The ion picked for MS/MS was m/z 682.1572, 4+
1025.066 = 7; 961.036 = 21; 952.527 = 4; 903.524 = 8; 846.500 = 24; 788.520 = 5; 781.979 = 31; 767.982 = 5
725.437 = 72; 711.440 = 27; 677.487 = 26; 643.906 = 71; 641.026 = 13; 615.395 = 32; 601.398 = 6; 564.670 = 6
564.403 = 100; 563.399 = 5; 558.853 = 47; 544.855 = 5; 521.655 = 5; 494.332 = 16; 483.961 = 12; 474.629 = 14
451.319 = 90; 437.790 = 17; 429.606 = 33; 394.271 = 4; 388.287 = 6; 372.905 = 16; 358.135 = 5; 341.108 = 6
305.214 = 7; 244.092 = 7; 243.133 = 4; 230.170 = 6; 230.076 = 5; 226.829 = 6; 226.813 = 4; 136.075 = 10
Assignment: (tmtpro)-HK(tmtpro)IEIGYLENDQLLK(tmtpro)
How sure: high, 99%
Precursor mass error: +0.0 ppm
Intensity explained: 88%
Cleavages seen: 13 of 14
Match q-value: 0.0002
Protein: ATP-dependent RNA helicase (rhlB, Q6MHS8)
Position in protein: 384-398
Species: Bdellovibrio bacteriovorus
Measured neutral mass: 2724.600 Da
Matched peaks:
564.40,y2
451.32,y1
725.44,b7^2+
643.91,b6^2+
558.85,b4^2+
429.61,b6^3+
615.40,b5^2+
781.98,b8^2+
677.49,y3
846.50,b9^2+
961.04,b11^2+
437.79,b2^2+
494.33,b3^2+
372.91,b4^3+
641.03,b11^3+
483.96,b7^3+
136.08,imm(Y)
903.52,b10^2+
244.09,internal EN
305.21,tag ion
1025.07,b12^2+
564.67,b9^3+
358.14,internal NDQ
788.52,y4-NH3
230.08,internal ND
521.66,b8^3+
952.53,b11-NH3^2+
243.13,internal IE

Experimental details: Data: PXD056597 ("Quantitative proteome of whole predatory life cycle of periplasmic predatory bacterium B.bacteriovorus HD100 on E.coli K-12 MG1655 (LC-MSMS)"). Sample organism: Bdellovibrio bacteriovorus HD100. Experimental condition: strain: HD100 and K-12 MG1655; material: cell pellet; genotype: wild type; medium: Ca/HEPES buffer. Protease: trypsin. Data acquired on Orbitrap Fusion Lumos.